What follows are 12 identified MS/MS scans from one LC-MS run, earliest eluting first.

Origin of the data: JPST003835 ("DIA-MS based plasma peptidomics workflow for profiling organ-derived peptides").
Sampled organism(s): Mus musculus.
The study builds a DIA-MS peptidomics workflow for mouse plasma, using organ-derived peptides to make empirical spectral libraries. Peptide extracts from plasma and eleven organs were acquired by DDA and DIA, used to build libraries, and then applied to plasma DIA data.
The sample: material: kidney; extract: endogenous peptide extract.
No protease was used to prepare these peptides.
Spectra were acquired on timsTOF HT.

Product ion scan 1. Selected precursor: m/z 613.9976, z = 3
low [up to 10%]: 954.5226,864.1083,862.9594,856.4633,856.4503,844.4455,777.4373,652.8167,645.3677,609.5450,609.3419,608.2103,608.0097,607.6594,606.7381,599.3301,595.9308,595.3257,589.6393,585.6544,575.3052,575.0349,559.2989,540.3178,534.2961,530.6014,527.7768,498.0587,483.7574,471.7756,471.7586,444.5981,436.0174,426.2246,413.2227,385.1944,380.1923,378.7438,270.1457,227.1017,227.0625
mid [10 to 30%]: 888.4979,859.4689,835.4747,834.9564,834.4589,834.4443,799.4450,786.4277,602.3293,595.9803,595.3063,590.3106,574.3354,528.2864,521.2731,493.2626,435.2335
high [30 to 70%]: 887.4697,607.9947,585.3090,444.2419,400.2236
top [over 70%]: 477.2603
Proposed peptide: ATGGNRTKTPGPGAQSALR (0.90)
Calculated monoisotopic mass: 1838.9711 Da | Bonds covered: 8 of 18 | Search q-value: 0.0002 | Source protein: Small ribosomal subunit protein uS11 (Rps14, P62264) | Species: Mus musculus | Measured neutral mass: 1838.971 Da
Explained peaks: int PGPGA at 380.1923, b8-17^2+ at 385.1944, y8^2+ at 400.2236, b9-18^2+ at 435.2335, b9^2+ at 444.2419, y10^2+ at 477.2603, b10-18^2+ at 483.7574, b11^2+ at 521.2731, y11^2+ at 527.7768, y5 at 574.3354, parent-18^3+ at 607.9947, y6 at 645.3677, y15^2+ at 777.4373, b8 at 786.4277, y8 at 799.4450, y17^2+ at 834.4443, y9 at 856.4633, a9 at 859.4689, b9 at 887.4697

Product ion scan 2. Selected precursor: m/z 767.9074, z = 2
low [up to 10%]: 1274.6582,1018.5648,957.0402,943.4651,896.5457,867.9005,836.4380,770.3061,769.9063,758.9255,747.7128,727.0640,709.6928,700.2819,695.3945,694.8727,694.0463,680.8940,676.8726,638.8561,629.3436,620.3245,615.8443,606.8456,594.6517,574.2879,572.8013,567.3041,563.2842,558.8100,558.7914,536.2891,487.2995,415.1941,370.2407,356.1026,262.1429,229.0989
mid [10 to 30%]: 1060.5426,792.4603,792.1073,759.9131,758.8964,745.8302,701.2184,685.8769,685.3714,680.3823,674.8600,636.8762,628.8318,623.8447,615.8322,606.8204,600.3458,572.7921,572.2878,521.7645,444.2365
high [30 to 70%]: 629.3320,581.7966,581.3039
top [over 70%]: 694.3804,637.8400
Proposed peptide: VTRKDGSASGTTLLE (0.90)
Calculated monoisotopic mass: 1533.7999 Da | Bonds covered: 5 of 14 | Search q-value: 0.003 | Source protein: Elongation factor 1-alpha 1 (Eef1a1, P10126) | Species: Mus musculus | Measured neutral mass: 1533.800 Da
Explained peaks: b11-18^2+ at 521.7645, b12-18^2+ at 572.2878, b12-17^2+ at 572.7921, b12^2+ at 581.3039, b5 at 600.3458, b13-18^2+ at 628.8318, b13-17^2+ at 629.3320, b13^2+ at 637.8400, b14-18^2+ at 685.3714, b14-17^2+ at 685.8769, b14^2+ at 694.3804, parent-18^2+ at 758.8964, b11 at 1060.5426, b13 at 1274.6582

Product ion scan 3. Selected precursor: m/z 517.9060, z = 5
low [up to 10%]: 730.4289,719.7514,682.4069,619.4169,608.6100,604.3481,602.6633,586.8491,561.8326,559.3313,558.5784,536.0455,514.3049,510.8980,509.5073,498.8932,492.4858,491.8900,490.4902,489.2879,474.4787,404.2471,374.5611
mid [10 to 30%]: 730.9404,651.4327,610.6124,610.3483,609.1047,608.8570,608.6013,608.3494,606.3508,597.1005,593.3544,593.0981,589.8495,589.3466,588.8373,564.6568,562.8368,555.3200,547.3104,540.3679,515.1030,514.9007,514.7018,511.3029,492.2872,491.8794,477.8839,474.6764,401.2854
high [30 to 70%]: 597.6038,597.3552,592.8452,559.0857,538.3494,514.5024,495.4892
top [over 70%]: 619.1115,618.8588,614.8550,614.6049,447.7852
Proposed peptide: ISHGRVYRRLGLGPESRIHLLR (0.90)
Calculated monoisotopic mass: 2584.4939 Da | Bonds covered: 8 of 21 | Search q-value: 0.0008 | Source protein: Large ribosomal subunit protein bL17m (Mrpl17, Q9D8P4) | Species: Mus musculus | Measured neutral mass: 2584.494 Da
Explained peaks: y3 at 401.2854, y7^2+ at 447.7852, y20^5+ at 477.8839, b13^3+ at 489.2879, parent-18^5+ at 514.3049, parent-17^5+ at 514.5024, parent-17^5+ isotope at 514.7018, parent-17^5+ 2nd isotope at 514.9007, parent-17^5+ 3rd isotope at 515.1030, y4 at 538.3494, b15^3+ at 564.6568, y10^2+ at 589.3466, y10^2+ isotope at 589.8495, y5 at 651.4327, y13^2+ at 730.9404

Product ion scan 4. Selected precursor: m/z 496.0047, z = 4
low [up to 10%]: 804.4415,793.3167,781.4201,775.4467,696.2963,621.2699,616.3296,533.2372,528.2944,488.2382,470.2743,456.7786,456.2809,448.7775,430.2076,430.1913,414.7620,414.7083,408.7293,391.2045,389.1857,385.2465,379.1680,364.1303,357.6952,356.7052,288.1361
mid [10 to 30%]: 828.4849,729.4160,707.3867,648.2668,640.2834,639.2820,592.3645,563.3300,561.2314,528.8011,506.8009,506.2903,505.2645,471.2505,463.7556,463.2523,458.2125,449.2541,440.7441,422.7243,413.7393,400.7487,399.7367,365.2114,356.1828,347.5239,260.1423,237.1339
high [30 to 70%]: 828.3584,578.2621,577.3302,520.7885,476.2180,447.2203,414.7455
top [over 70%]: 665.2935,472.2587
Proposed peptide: HVHNKLVDPLYSMKEGN (0.99)
Calculated monoisotopic mass: 1979.9887 Da | Bonds covered: 11 of 16 | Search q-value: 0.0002 | Source protein: Glucosamine-6-phosphate deaminase 2 (Gnpda2, Q9CRC9) | Species: Mus musculus | Measured neutral mass: 1979.990 Da
Explained peaks: b2 at 237.1339, int MK at 260.1423, b9^3+ at 347.5239, b3-18 at 356.1828, b6^2+ at 365.2114, int MKE at 389.1857, b7^2+ at 414.7455, y4-17 at 430.1913, y4 at 447.2203, int KLVD at 456.2809, b8-18^2+ at 463.2523, b8^2+ at 472.2587, int SMKE at 476.2180, b4 at 488.2382, b9^2+ at 520.7885, y5-17 at 561.2314, b10^2+ at 577.3302, y5 at 578.2621, b5 at 616.3296, y6-17 at 648.2668, y6 at 665.2935, b6 at 729.4160, y7 at 828.3584, b7 at 828.4849

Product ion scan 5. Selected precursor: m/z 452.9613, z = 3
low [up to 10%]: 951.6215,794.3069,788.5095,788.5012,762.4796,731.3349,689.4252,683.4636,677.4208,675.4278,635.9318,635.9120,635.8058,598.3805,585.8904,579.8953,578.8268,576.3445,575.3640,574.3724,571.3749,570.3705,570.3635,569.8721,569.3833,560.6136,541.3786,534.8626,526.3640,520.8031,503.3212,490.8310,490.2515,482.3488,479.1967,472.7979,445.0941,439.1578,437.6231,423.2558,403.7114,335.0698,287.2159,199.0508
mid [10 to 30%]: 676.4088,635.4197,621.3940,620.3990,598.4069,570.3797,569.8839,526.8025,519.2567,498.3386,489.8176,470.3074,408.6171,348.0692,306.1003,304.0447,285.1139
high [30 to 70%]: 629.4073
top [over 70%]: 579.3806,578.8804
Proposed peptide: SIIRVLTARKTV (0.99)
Calculated monoisotopic mass: 1355.8613 Da | Bonds covered: 9 of 11 | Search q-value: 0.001 | Source protein: Actin-related protein 2/3 complex subunit 5-like protein (Arpc5l, Q9D898) | Species: Mus musculus | Measured neutral mass: 1355.862 Da
Explained peaks: b4 at 470.3074, int IIRV at 482.3488, y4 at 503.3212, a5 at 541.3786, b5 at 569.3833, b10^2+ at 569.8721, y10-17^2+ at 570.3635, b10^2+ isotope at 570.3705, y5 at 574.3724, y10^2+ at 578.8804, y10^2+ isotope at 579.3806, b11^2+ at 620.3990, y11^2+ at 635.4197, y6 at 675.4278, y7 at 788.5012

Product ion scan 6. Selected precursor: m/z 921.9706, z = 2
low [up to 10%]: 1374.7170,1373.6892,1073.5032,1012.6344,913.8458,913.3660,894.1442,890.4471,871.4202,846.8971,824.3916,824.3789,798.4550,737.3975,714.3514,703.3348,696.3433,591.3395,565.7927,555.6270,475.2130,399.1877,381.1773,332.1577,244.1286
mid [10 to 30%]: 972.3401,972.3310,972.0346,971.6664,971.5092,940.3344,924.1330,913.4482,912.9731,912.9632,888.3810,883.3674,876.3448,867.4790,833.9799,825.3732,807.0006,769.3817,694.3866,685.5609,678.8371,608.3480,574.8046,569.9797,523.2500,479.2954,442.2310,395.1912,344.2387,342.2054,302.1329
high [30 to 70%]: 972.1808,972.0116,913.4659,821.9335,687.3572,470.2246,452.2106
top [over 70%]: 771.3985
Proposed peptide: AETPAPEQPVESQPLLH (0.90)
Calculated monoisotopic mass: 1841.9159 Da | Bonds covered: 7 of 16 | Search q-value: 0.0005 | Source protein: Paralemmin-3 (Palm3, A2TJV2) | Species: Mus musculus | Measured neutral mass: 1841.927 Da
Explained peaks: b3 at 302.1329, b4-18 at 381.1773, int PAPE at 395.1912, b4 at 399.1877, a5 at 442.2310, b5-18 at 452.2106, b5 at 470.2246, y4 at 479.2954, int PAPEQ at 523.2500, y10-17^2+ at 565.7927, y12-17^2+ at 678.8371, y12^2+ at 687.3572, y6 at 694.3866, y13-17^2+ at 714.3514, y14^2+ at 771.3985, y15^2+ at 821.9335, b8 at 824.3789, parent-18^2+ at 912.9632, parent-17^2+ at 913.4482, y12 at 1373.6892

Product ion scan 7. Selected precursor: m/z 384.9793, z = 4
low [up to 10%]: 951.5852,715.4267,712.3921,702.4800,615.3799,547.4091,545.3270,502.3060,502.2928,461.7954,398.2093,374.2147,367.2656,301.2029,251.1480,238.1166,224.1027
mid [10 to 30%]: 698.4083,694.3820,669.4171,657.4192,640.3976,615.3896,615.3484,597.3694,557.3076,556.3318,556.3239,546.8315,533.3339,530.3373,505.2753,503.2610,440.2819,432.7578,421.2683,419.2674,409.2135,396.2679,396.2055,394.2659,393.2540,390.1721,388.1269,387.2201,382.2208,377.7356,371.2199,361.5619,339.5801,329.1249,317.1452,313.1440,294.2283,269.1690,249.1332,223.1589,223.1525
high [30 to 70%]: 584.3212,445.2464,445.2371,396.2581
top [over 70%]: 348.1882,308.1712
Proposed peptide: GIHLYLKPLGPGSGK (0.90)
Calculated monoisotopic mass: 1535.8824 Da | Bonds covered: 6 of 14 | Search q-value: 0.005 | Source protein: Cytochrome P450 4B1 (Cyp4b1, Q64462) | Species: Mus musculus | Measured neutral mass: 1535.888 Da
Explained peaks: b3 at 308.1712, y4 at 348.1882, int KPLG at 396.2581, y5 at 445.2371, int YLKP at 502.3060, b10^2+ at 546.8315, a5 at 556.3239, b5 at 584.3212, y7 at 615.3484, y8-18 at 694.3820, y8 at 712.3921

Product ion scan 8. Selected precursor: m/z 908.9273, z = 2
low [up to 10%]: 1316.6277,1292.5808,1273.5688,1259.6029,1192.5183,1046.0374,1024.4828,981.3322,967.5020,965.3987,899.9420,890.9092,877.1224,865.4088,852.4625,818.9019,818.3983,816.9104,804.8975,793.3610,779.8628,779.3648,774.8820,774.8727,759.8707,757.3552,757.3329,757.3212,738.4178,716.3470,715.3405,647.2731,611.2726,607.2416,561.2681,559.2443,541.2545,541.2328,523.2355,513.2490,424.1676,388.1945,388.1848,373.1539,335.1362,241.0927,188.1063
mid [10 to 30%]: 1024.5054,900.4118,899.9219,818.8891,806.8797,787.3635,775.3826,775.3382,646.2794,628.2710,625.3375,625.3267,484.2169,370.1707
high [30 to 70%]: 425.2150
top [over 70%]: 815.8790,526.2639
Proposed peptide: SVGGSGGGSFGDNLVTRSY (0.99)
Calculated monoisotopic mass: 1815.8388 Da | Bonds covered: 15 of 18 | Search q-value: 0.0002 | Measured neutral mass: 1815.840 Da
Explained peaks: b5-18 at 370.1707, b5 at 388.1848, y3 at 425.2150, b7-18 at 484.2169, y4 at 526.2639, b8-18 at 541.2328, b8 at 559.2443, y5 at 625.3267, b9-18 at 628.2710, b9 at 646.2794, y14^2+ at 715.3405, y6 at 738.4178, b17^2+ at 774.8727, b10-18 at 775.3382, y16^2+ at 787.3635, b10 at 793.3610, y17-18^2+ at 806.8797, y17^2+ at 815.8790, b18^2+ at 818.3983, b18^2+ isotope at 818.9019, y7 at 852.4625, y18^2+ at 865.4088, parent-18^2+ at 899.9219, parent-17^2+ at 900.4118, b12 at 965.3987, y8 at 967.5020, y9 at 1024.5054, b14 at 1192.5183, b15-18 at 1273.5688

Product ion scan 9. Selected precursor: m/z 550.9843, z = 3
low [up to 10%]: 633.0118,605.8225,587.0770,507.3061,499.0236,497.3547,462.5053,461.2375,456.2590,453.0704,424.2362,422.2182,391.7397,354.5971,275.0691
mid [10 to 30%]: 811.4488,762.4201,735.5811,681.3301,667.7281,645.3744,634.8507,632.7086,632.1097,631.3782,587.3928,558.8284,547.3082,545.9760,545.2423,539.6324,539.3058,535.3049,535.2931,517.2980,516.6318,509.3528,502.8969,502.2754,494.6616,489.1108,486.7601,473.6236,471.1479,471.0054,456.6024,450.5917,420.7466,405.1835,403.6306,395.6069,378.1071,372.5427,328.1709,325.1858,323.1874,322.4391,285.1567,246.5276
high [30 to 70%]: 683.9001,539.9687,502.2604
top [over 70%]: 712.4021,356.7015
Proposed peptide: NGIHLYLKPLGPGSGK (0.90)
Calculated monoisotopic mass: 1649.9253 Da | Bonds covered: 6 of 15 | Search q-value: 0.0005 | Source protein: Cytochrome P450 4B1 (Cyp4b1, Q64462) | Species: Mus musculus | Measured neutral mass: 1649.931 Da
Explained peaks: b3 at 285.1567, int LGPG at 325.1858, y8^2+ at 356.7015, b4-17 at 405.1835, y9^2+ at 420.7466, b4 at 422.2182, y6 at 502.2604, a5 at 507.3061, b5-18 at 517.2980, b5 at 535.2931, y11^2+ at 558.8284, b6-17 at 681.3301, y13^2+ at 683.9001, y8 at 712.4021, b7 at 811.4488

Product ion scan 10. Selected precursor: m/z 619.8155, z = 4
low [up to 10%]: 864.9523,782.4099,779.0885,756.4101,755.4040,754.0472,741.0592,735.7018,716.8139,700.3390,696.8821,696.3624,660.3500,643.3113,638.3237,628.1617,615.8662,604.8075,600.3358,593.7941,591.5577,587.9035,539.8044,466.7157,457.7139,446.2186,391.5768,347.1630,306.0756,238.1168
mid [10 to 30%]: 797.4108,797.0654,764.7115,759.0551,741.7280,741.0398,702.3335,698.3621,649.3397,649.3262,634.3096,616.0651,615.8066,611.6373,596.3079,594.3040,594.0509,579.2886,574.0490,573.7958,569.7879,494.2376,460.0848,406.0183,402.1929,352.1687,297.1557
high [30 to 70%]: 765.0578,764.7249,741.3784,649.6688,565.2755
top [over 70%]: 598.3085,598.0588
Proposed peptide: SPAQFLYRIDQPKETHAFGRD (0.99)
Calculated monoisotopic mass: 2475.2295 Da | Bonds covered: 14 of 20 | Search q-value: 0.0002 | Measured neutral mass: 2475.233 Da
Explained peaks: b3-18 at 238.1168, int PAQ at 297.1557, y3 at 347.1630, y7^2+ at 402.1929, y8-18^2+ at 457.7139, y8^2+ at 466.7157, y4 at 494.2376, y5 at 565.2755, y19^4+ at 573.7958, y19^4+ isotope at 574.0490, y10^2+ at 579.2886, b10^2+ at 596.3079, y20^4+ at 598.0588, y20^4+ isotope at 598.3085, y15^3+ at 611.6373, y11-18^2+ at 634.3096, y11^2+ at 643.3113, y16^3+ at 649.3397, b11^2+ at 660.3500, y17^3+ at 698.3621, y6 at 702.3335, y18^3+ at 741.0398, y18^3+ isotope at 741.3784, y19^3+ at 764.7249, y19^3+ isotope at 765.0578, y20^3+ at 797.0654

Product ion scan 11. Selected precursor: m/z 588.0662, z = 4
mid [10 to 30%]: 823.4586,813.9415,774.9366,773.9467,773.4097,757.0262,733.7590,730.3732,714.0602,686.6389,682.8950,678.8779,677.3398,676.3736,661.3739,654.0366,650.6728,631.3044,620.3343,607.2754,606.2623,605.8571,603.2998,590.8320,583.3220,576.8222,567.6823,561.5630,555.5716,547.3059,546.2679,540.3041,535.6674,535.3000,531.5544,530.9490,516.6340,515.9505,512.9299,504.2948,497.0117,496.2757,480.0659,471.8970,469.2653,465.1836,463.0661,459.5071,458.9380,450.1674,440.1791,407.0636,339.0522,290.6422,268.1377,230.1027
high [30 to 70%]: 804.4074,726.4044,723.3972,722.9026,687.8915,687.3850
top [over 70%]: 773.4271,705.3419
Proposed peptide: (+42.01)-MERFVVTAPPARNRSKTALY (0.90)
Calculated monoisotopic mass: 2348.2423 Da | Bonds covered: 7 of 19 | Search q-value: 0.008 | Source protein: CGG triplet repeat-binding protein 1 (Cggbp1, Q8BHG9) | Species: Mus musculus | Measured neutral mass: 2348.236 Da
Explained peaks: b3^2+ at 230.1027, y14^3+ at 515.9505, b4 at 606.2623, a5 at 677.3398, y12-17^2+ at 678.8779, y12^2+ at 687.3850, y12^2+ isotope at 687.8915, b5 at 705.3419, y13^2+ at 722.9026, b19^3+ at 723.3972, y14^2+ at 773.4271, b6 at 804.4074

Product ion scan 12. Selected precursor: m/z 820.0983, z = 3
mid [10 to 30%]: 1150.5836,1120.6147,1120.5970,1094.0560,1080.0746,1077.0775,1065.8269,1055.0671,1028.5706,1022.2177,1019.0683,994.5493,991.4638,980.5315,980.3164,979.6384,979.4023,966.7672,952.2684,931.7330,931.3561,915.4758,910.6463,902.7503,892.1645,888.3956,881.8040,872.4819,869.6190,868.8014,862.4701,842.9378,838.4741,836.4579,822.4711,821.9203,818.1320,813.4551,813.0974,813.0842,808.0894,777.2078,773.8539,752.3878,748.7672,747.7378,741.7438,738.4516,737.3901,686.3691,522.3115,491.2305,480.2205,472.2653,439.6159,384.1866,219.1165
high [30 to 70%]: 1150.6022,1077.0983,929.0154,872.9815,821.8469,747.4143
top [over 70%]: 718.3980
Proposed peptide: SMSPAQLGTTIYKEFEKRKML (0.90)
Calculated monoisotopic mass: 2457.2760 Da | Bonds covered: 5 of 20 | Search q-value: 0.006 | Source protein: Succinate--CoA ligase [ADP/GDP-forming] subunit alpha, mitochondrial (Suclg1, Q9WUM5) | Species: Mus musculus | Measured neutral mass: 2457.273 Da
Explained peaks: y18^3+ at 718.3980, y19^3+ at 747.4143, y14^2+ at 872.4819, y15^2+ at 929.0154, y17^2+ at 1028.5706, y18^2+ at 1077.0983, y19^2+ at 1120.6147